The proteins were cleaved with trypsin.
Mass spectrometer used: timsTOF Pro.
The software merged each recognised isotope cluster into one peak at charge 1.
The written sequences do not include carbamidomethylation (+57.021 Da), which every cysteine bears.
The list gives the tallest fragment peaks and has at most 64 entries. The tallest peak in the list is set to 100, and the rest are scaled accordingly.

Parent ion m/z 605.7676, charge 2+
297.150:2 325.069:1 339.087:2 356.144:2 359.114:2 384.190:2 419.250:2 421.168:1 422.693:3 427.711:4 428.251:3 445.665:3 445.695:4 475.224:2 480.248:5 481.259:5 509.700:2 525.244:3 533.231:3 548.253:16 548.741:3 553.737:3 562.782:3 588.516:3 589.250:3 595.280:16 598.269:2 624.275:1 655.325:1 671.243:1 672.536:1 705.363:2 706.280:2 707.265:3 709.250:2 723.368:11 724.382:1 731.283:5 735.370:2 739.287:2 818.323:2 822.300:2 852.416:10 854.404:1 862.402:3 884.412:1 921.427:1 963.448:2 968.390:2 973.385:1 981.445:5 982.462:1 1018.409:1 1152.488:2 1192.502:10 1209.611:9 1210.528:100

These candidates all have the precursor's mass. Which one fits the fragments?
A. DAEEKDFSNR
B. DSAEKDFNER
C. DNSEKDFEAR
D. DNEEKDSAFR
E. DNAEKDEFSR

The answer is D. Ion types: b and y; matched: 1 for A, 1 for B, 2 for C, 9 for D and 2 for E.

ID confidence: 0.99
Assignments:
m/z 1210.528: parent
m/z 595.280: y5
m/z 548.253: y9++
m/z 723.368: y6
m/z 852.416: y7
m/z 731.283: b6
m/z 981.445: y8
m/z 480.248: y4
m/z 509.700: b9-H2O++
m/z 818.323: b7
m/z 359.114: b3
m/z 963.448: y8-H2O
m/z 705.363: y6-H2O
m/z 421.168: int DSAF
m/z 1018.409: b9-H2O